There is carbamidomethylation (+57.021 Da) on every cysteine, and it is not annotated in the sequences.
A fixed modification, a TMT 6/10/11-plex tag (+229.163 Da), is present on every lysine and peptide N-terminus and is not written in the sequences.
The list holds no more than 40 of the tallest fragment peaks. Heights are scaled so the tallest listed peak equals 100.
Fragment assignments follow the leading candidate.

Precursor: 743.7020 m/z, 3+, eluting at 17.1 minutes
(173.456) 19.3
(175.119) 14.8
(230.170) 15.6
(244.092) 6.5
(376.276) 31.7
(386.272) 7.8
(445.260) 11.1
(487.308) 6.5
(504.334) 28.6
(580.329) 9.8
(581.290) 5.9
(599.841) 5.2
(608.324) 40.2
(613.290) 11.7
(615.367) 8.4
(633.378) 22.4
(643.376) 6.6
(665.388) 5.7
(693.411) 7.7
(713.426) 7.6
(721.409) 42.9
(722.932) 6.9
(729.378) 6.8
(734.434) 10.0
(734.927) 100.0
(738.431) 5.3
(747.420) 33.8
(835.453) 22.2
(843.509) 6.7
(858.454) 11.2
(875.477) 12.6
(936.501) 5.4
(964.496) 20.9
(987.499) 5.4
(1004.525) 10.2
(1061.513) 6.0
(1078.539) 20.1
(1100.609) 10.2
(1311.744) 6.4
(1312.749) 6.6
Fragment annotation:
y1: 376.276
y2: 504.334
y3: 633.378
y4: 747.420
y5: 875.477
y6: 1004.525
b2: 445.260
b3: 608.324
b4: 721.409
b5: 835.453
b6: 964.496
b7: 1078.539
y2-NH3: 487.308
y3-H2O: 615.367
y5-NH3: 858.454
y6-NH3: 987.499
b7-NH3: 1061.513
a3: 580.329
a4: 693.411
a6: 936.501
internal NE: 244.092
whole tag: 230.170
Interpretation: TNYINENM(ox)EQNEQK (secure)
Chemical formula: C87[13C]8H151N23[15N]2O34S
Calculated mass: 2228.0785 Da
Mass error: +2.5 ppm
Explained intensity: 61%
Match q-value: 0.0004
Taxon: Homo sapiens
Precursor neutral mass: 2228.084 Da
Residues whose order the peaks leave open: T1-N2

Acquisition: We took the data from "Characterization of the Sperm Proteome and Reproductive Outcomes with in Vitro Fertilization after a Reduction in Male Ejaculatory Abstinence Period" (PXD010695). The sample was taken from Homo sapiens. Recorded for this sample: material: sperm from semen; clinical group: normal. The digestion used trypsin. Instrument: Orbitrap Fusion, HCD.